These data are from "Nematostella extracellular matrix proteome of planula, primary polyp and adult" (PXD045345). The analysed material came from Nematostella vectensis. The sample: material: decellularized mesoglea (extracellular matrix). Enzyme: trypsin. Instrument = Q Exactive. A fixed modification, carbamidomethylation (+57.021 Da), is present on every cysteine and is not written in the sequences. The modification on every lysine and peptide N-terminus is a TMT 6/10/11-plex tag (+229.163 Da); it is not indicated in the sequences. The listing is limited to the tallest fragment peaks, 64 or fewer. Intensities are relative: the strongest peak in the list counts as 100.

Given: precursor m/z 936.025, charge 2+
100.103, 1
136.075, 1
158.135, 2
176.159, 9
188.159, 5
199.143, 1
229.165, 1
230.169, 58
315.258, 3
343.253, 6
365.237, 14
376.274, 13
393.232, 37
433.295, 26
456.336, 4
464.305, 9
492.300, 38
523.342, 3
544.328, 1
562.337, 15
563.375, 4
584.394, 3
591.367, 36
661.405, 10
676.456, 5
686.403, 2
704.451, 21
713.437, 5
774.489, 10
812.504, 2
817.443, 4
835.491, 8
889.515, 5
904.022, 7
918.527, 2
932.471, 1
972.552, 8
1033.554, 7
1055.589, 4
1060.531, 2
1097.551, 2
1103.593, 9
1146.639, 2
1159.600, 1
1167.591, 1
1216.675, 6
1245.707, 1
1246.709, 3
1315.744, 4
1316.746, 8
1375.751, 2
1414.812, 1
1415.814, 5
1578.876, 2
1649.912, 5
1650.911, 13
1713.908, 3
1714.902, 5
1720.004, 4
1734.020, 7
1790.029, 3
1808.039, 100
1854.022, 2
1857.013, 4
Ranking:
- YVVIMM(ox)DIVEGK 98%
Theoretical neutral mass: 1870.0350 Da; Explained intensity: 62%; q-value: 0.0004; From protein: Protein kinase domain-containing protein (NEMVEDRAFT_v1g205307, A7S1E1); Order not shown by the fragments: none
Annotation: y1 376.27, y2 433.30, y3 562.34, y4 661.41, y5 774.49, y6 889.52, y8 1167.59, b1 393.23, b2 492.30, b3 591.37, b4 704.45, b5 835.49, b7 1097.55, y3-H2O 544.33, y7-CH4SO 972.55, y8-CH4SO 1103.59, y9-CH4SO 1216.68, y10-CH4SO 1315.74, y11-CH4SO 1414.81, b6-CH4SO 918.53, b7-CH4SO 1033.55, b8-CH4SO 1146.64, b9-CH4SO 1245.71, a1 365.24, a2 464.31, a3 563.38, a4 676.46, p-CH4SO^2 904.02, internal VV 199.14, immonium Y 136.08, intact tag 230.17